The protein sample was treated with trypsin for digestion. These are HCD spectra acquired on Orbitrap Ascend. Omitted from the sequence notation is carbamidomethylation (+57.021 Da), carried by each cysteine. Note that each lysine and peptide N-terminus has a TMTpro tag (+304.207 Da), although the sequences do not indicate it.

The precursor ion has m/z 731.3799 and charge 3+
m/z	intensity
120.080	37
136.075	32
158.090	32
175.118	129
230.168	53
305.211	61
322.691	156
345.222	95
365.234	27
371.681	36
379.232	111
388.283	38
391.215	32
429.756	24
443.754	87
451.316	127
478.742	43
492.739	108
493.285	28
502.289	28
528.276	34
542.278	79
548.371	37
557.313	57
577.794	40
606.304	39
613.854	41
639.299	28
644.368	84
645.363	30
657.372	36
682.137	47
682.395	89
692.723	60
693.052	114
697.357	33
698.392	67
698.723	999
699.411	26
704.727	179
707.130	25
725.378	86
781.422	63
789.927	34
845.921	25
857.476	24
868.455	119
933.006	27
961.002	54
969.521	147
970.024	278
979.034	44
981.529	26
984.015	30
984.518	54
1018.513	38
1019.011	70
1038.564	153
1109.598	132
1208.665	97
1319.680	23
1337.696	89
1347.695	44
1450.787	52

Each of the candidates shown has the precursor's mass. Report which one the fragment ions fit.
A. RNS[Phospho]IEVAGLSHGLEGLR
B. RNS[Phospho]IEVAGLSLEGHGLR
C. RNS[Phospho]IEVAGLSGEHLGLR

RNS[Phospho]IEVAGLSHGLEGLR, candidate A. Tally of matched b and y ions: 18 for A, 16 for B and 16 for C.

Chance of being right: 0.99
Explained peaks: y1 (175.118), y3 (345.222), y6 (644.368), y6^2+ (322.691), y7 (781.422), y7^2+ (391.215), y8 (868.455), y9 (981.529), y10 (1038.564), y11 (1109.598), y12 (1208.665), y13 (1337.696), y14 (1450.787), b3^2+ (371.681), b5^2+ (492.739), b6^2+ (542.278), b7^2+ (577.794), b8^2+ (606.304), y1-17 (158.090), y13-18 (1319.680), b4-98^2+ (379.232), b5-98^2+ (443.754), b6-98^2+ (493.285), b8-98^2+ (557.313), b9-98^2+ (613.854), b10-98^2+ (657.372), b10-18^2+ (697.357), prec-98^3+ (698.723), prec-18^3+ (725.378), cleaved tag (305.211)